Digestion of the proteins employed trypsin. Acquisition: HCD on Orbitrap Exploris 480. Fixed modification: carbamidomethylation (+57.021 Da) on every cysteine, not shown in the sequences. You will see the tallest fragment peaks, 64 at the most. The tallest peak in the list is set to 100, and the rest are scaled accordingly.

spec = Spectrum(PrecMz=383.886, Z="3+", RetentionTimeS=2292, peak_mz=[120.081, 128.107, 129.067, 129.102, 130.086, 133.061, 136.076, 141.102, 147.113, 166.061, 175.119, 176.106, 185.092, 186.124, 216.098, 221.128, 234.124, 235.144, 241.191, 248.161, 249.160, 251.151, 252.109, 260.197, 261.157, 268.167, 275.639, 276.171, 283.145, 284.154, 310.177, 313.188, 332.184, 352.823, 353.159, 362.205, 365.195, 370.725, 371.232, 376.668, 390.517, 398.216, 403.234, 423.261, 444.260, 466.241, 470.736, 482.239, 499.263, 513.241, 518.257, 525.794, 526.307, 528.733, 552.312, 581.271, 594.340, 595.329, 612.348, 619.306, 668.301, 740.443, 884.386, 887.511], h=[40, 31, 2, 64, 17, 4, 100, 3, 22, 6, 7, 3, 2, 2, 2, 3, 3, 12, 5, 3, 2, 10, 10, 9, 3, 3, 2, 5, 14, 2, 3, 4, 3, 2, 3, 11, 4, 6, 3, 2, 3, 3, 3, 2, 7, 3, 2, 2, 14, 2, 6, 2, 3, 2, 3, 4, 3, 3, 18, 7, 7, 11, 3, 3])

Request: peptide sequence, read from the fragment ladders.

Given a precursor m/z of 383.886 and a charge of 3+, the neutral mass equals 1148.636 Da.

We read the y series from the C-terminus, starting from water plus a proton (19.018):
y1 147.113: +128.095 = K
y2 248.161: +101.048 = T
y3 362.205: +114.044 = N
y4 499.263: +137.058 = H
y5 612.348: +113.085 = L/I
y6 740.443: +128.095 = K
y7 887.511: +147.068 = F
From the last y ion to the intact peptide (MH+): 262.13 = possibly V + Y

That gives [262.13]FKLHNTK; these steps do not settle the rest. L is written for L/I.

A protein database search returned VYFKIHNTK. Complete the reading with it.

Gap 262.13 -> VY (262.132)
The peptide's calculated mass is 1148.634 Da.

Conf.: 0.99
Interpreted peaks: 120.081 imm F, 129.102 y1-H2O, 130.086 y1-NH3, 136.076 imm Y, 147.113 y1, 216.098 internal NT, 235.144 a2, 248.161 y2, 251.151 internal IH, 252.109 internal HN, 276.171 internal FK, 353.159 internal HNT, 362.205 y3, 365.195 internal IHN, 370.725 y6^2+, 444.260 y7^2+, 466.241 internal IHNT, 482.239 y4-NH3, 499.263 y4, 525.794 y8^2+, 594.340 y5-H2O, 612.348 y5, 740.443 y6, 887.511 y7